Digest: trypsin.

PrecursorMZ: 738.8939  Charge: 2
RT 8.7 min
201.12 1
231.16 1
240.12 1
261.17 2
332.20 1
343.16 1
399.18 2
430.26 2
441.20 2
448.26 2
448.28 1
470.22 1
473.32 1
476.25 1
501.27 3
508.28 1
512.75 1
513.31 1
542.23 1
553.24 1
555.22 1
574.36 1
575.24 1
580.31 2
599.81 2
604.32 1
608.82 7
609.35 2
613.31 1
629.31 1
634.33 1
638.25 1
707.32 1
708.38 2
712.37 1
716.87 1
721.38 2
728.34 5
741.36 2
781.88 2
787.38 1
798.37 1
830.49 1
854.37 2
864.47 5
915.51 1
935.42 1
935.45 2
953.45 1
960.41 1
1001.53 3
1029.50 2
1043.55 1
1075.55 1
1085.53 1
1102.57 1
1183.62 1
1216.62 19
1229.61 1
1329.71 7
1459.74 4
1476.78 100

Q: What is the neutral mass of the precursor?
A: M = (m/z − 1.00728) × 2 = 1475.773 Da.

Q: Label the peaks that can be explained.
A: b8-H2O++ = 399.18 | a5 = 448.26 | y4 = 448.28 | b5 = 476.25 | y9++ = 501.27 | y11++ = 580.31 | y12-H2O++ = 599.81 | y12++ = 608.82 | b6 = 613.31 | b7 = 728.34 | y8 = 864.47 | y9 = 1001.53 | b10 = 1029.50 | y10 = 1102.57 | y12 = 1216.62 | b12 = 1229.61 | y13 = 1329.71 | precursor = 1476.78

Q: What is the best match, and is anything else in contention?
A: FLGGTHDSTISLTK (99%)

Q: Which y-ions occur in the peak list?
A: y4, y8, y9, y10, y11, y12 and y13.

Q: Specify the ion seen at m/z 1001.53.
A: m/z 1001.53 is identified as y9, representing the last 9 residues (HDSTISLTK), charge 1+.

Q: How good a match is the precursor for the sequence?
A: The error is +7.6 ppm relative to the theoretical m/z of 738.8883.